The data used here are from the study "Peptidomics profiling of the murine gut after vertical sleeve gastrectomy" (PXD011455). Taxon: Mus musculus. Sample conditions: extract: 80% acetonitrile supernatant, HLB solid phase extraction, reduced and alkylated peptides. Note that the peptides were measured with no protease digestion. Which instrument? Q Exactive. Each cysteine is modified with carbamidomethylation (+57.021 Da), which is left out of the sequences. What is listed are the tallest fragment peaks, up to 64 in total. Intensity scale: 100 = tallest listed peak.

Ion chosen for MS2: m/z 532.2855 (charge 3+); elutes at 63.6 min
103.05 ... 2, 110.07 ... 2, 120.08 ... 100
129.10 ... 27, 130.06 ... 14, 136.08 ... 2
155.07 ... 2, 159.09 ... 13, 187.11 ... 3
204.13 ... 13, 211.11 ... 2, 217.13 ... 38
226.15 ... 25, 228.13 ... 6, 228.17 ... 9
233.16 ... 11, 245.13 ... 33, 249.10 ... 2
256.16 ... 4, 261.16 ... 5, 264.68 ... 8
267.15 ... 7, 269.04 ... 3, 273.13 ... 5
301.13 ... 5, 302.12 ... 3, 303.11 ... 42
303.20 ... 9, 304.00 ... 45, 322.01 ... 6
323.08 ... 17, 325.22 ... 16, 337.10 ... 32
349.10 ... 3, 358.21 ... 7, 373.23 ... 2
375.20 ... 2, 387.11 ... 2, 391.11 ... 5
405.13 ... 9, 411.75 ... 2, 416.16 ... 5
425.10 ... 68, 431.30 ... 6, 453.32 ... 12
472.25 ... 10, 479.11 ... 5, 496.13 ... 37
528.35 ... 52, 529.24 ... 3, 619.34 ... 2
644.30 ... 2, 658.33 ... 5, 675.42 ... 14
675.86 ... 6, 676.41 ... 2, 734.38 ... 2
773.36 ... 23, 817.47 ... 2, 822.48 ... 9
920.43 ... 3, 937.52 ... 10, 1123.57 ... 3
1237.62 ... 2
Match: PFINWDFFPKVKG
Match confidence: 99%
Not ruled out: none in contention
Modified residues: none; Precursor mass error: +0.2 ppm; Matched intensity: 55%
Annotation:
- 120.08: immonium F
- 528.35: y5
- 217.13: a2
- 245.13: b2
- 226.15: PK internal
- 773.36: b6
- 325.22: PKV internal
- 675.42: y6
- 159.09: immonium W
- 204.13: y2
- 453.32: PKVK internal
- 233.16: FI-CO internal
- 937.52: y8
- 303.20: y3
- 228.17: KV internal
- 264.68: y5++
- 358.21: b3
- 228.13: IN internal
- 431.30: y4
- 675.86: y11++
- 301.13: NW internal
- 273.13: NW-CO internal
- 416.16: NWD internal
- 658.33: b5
- 261.16: FI internal
- 256.16: y5-NH3++
- 920.43: b7
- 529.24: INWD internal
- 187.11: y2-NH3
- 411.75: y7++
- 373.23: FPK internal
- 375.20: FIN internal